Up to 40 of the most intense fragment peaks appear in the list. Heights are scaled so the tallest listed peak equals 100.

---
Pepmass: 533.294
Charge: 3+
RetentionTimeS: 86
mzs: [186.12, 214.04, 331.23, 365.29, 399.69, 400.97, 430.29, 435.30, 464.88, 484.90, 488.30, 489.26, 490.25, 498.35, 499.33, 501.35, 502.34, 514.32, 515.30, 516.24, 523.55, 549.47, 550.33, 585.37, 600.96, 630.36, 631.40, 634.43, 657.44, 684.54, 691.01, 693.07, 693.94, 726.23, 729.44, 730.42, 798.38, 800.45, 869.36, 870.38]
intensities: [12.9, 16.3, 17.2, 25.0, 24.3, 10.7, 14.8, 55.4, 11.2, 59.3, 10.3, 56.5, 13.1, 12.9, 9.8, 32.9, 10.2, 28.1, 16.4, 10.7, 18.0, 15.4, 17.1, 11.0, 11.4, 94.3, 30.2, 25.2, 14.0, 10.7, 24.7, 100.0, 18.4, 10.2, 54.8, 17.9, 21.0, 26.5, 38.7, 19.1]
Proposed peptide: NVALEEQAIEAVLAK
Match probability: 0.99
PTMs: none
Calculated monoisotopic mass: 1596.8723 Da
Intensity explained: 47%
Precursor neutral mass: 1596.860 Da
Peak labels: 331.23 (y3), 430.29 (y4), 501.35 (y5), 630.36 (y6), 600.96 (y11 2+), 657.44 (y12 2+), 693.07 (y13 2+), 214.04 (b2), 484.90 (b9 2+), 549.47 (b10 2+), 634.43 (b12 2+), 691.01 (b13 2+), 186.12 (a2), 502.34 (y5 isotope), 631.40 (y6 isotope)

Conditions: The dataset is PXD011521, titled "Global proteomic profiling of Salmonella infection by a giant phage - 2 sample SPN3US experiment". Cells pelleted and boiled in SDS buffer; SDS-PAGE with six gel slices per lane; TCEP reduction, iodoacetamide alkylation, trypsin digestion; label-free HPLC-ESI-MS/MS on an LTQ Orbitrap Velos Pro. The proteins had been digested by trypsin. The instrument was LTQ Orbitrap Velos. Expect fragment mass errors of up to 0.5 m/z.